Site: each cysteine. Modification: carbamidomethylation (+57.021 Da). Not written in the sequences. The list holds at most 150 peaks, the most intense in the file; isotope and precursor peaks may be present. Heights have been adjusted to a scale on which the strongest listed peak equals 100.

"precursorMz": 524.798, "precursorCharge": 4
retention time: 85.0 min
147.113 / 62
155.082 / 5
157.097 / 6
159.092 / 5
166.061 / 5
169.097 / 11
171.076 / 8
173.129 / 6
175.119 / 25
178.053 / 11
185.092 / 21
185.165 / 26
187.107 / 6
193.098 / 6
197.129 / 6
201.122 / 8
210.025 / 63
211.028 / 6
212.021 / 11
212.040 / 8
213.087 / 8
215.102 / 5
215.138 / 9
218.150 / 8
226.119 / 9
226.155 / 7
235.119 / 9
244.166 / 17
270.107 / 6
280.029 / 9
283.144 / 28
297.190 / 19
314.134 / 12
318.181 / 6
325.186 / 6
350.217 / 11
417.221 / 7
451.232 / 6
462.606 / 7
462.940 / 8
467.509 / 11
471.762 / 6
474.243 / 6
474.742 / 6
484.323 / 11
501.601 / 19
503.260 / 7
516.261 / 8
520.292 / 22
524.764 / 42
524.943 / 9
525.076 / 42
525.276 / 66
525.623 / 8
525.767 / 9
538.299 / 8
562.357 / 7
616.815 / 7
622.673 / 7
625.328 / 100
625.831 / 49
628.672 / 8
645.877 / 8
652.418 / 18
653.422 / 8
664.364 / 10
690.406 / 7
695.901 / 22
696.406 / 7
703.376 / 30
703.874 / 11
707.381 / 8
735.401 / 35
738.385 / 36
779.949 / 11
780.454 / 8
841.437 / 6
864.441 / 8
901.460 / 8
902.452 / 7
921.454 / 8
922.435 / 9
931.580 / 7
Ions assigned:
m/z 147.113: y(1)+ +K
m/z 562.357: y(5)+
m/z 690.406: y(6)+ +Q
m/z 931.580: y(8)+ +KL
m/z 695.901: y(12)++
m/z 779.949: y(14)++ +PA
m/z 520.292: y(14)+++
m/z 628.672: y(17)+++ +HST
m/z 471.762: y(17)++++
m/z 350.217: b(3)+ +IVH
m/z 538.299: b(5)+ +ST
m/z 318.181: b(6)++ +P
m/z 185.165: a(2)+
m/z 696.406: y(12)++ isotope
m/z 780.454: y(14)++ isotope
Leading candidate: IVHSTPATDDKKLQSSLKK
Match confidence: 99%
Modifications: none
Formula: C91H158N26O30
Monoisotopic mass: 2095.1637 Da
Matched intensity: 18%
Backbone bonds with an ion: 9 of 18
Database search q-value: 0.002
Protein match: Transcription factor BTF3 (bic, Q9U9Q7)
Protein positions: 27-45
Taxon: Drosophila melanogaster
Neutral mass: 2095.163 Da
Order not shown by the fragments: I1-V2, S4-T5, T8-K11, K12-L13, S15-K18

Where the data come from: The specimen is from Drosophila melanogaster. Experimental condition: material: whole larvae lysate; extract: anti-Myc immunoprecipitation. The peptides come from proteins digested with trypsin. Instrument for these spectra: Q Exactive.